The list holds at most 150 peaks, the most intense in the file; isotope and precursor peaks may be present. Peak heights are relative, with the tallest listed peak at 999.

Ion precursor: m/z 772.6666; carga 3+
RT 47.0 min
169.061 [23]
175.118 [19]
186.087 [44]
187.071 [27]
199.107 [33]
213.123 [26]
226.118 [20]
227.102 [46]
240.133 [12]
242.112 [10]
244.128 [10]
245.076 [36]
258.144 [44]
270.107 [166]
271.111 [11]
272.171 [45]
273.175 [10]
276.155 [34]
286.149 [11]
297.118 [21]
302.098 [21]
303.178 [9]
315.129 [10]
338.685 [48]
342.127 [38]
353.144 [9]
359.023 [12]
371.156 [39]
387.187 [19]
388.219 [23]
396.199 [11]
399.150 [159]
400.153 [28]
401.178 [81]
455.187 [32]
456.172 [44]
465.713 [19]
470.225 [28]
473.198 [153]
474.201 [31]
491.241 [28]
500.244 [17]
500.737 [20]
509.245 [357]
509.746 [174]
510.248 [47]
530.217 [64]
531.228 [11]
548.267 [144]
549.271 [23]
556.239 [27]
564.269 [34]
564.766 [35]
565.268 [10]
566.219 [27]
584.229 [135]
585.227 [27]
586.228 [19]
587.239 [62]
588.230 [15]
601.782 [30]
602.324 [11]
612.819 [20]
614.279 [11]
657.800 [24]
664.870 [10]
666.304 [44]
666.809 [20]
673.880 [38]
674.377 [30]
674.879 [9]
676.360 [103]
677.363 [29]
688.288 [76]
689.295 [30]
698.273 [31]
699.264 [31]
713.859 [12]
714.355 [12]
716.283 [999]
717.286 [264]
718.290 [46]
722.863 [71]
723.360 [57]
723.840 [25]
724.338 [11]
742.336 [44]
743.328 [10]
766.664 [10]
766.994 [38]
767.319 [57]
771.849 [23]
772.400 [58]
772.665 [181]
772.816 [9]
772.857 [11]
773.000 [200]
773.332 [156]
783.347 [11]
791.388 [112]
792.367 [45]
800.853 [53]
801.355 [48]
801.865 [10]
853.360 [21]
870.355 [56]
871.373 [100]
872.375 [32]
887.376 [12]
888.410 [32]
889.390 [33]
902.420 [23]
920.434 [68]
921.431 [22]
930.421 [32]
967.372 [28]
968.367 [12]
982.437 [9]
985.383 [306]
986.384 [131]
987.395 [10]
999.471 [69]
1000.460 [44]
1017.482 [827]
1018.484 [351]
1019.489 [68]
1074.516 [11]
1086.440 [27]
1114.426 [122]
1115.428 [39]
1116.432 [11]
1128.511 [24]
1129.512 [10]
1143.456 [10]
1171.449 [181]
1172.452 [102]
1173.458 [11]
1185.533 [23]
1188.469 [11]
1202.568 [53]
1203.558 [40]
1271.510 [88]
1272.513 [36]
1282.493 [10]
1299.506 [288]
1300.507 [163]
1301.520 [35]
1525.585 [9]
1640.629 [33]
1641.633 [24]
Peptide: REDEGEPGDEGQPEDKGSQEK
Chance of being right: 99%
Calculated monoisotopic mass: 2314.9786 Da | Bonds covered: 16 of 20 | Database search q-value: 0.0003 | Protein: Transcription elongation factor A like 6 (TCEAL6, F6V1R2) | Position in protein: 48-68 | Neutral mass: 2314.978 Da | Stretches of unproven order: R1-E2, P7-G8, S18-Q19, E20-K21
Labelled peaks: int EG-H2O at 169.06; int GQ at 186.09; int EG at 187.07; int EP-CO at 199.11; int QP at 226.12; int EP at 227.10; int DK at 244.13; int ED at 245.08; y2-H2O at 258.14; int PGD at 270.11; int PGD isotope at 271.11; y2 at 276.16; b2 at 286.15; int EGQ-H2O at 297.12; int DEG at 302.10; int EGQ at 315.13; y6++ at 338.69; int PED at 342.13; y3-NH3 at 387.19; y7++ at 396.20; int EPGD at 399.15; int EPGD isotope at 400.15; b3 at 401.18; int PGDEG at 456.17; int PEDK at 470.23; y4 at 491.24; y9-H2O++ at 500.24; y9-NH3++ at 500.74; y9++ at 509.25; y9++ isotope at 509.75; y9++ 2nd isotope at 510.25; b4 at 530.22; y5 at 548.27; y5 isotope at 549.27; y10-H2O++ at 564.27; y10-NH3++ at 564.77; y10-NH3++ isotope at 565.27; int PGDEGQ at 584.23; int PGDEGQ isotope at 585.23; int PGDEGQ 2nd isotope at 586.23; b5 at 587.24; y11++ at 601.78; int PEDKGS at 614.28; y12-NH3++ at 657.80; y12++ at 666.30; y12++ isotope at 666.81; y6 at 676.36; y6 isotope at 677.36; a6 at 688.29; a6 isotope at 689.30; b6-H2O at 698.27; b6-NH3 at 699.26; b6 at 716.28; b6 isotope at 717.29; b6 2nd isotope at 718.29; y14-H2O++ at 743.33; p-H2O+++ at 766.66; p-NH3+++ at 766.99; p+++ at 772.67; p+++ isotope at 773.00; p+++ 2nd isotope at 773.33; y7 at 791.39; y15++ at 800.85; y15++ isotope at 801.36; b8 at 870.36; y8-H2O at 902.42; y8 at 920.43; y8 isotope at 921.43; b9-H2O at 967.37; b9-H2O isotope at 968.37; b9 at 985.38; b9 isotope at 986.38; b9 2nd isotope at 987.40; y9-H2O at 999.47; y9-NH3 at 1000.46; y9 at 1017.48; y9 isotope at 1018.48; y9 2nd isotope at 1019.49; b10 at 1114.43; b10 isotope at 1115.43; b10 2nd isotope at 1116.43; y10-NH3 at 1128.51; y10-NH3 isotope at 1129.51; a11 at 1143.46; b11 at 1171.45; b11 isotope at 1172.45; b11 2nd isotope at 1173.46; y11-NH3 at 1185.53; y11 at 1202.57; a12 at 1271.51; a12 isotope at 1272.51; b12-NH3 at 1282.49; b12 at 1299.51; b12 isotope at 1300.51; b12 2nd isotope at 1301.52; b14 at 1525.59; b15 at 1640.63; b15 isotope at 1641.63

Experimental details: Species in the dataset: Macaca mulatta and Rattus norvegicus. Recorded for this sample: material: dorsolateral prefrontal cortex; time: 19.5 years of age; age group: aged, low tau phosphorylation; extract: heat-stable fraction, TiO2 phosphopeptide enrichment. The digesting enzyme was trypsin. Data acquired on Q Exactive.